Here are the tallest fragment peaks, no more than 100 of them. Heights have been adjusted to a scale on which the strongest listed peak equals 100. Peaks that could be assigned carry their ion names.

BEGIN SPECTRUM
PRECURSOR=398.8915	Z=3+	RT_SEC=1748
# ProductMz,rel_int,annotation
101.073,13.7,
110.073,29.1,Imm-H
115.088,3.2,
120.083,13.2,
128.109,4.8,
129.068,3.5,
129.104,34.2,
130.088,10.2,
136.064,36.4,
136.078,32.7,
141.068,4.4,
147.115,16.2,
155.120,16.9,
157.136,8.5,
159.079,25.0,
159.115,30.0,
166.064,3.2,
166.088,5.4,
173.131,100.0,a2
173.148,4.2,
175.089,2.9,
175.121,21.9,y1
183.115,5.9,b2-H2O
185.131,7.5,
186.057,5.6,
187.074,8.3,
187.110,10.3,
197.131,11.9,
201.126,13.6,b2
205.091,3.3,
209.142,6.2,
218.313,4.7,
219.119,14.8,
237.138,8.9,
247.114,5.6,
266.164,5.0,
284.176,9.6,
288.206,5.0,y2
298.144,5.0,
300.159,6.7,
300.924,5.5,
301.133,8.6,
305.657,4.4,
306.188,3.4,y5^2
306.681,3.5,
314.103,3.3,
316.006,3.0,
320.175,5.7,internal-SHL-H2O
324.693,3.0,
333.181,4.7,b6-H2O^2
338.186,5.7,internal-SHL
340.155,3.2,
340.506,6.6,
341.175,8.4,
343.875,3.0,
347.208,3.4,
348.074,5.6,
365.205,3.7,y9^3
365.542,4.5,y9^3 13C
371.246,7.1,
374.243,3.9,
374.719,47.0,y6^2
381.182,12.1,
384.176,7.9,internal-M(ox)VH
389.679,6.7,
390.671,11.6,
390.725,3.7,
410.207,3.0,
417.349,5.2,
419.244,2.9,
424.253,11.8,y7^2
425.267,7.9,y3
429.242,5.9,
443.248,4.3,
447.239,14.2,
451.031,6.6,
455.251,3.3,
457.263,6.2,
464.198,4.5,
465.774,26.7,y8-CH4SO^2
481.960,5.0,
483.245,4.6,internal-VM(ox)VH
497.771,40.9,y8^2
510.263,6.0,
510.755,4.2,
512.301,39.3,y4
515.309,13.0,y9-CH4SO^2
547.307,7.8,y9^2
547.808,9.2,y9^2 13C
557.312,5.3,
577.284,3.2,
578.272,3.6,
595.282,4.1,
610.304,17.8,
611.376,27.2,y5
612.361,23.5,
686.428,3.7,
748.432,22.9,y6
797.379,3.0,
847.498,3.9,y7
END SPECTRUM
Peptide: TVM(ox)VHVSHLR
Estimated confidence: firm
Formula: C51H87N17O14S
Precursor mass error: +15.7 ppm
Bonds covered: 9 of 9
Precursor neutral mass: 1193.653 Da
Order not fixed by the main ion series: none

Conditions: Experimental condition: material: bacterial cells; medium: meat simulation medium; time: exponential growth phase. For digestion, trypsin was used. Run on Q Exactive HF-X, fragmented with HCD.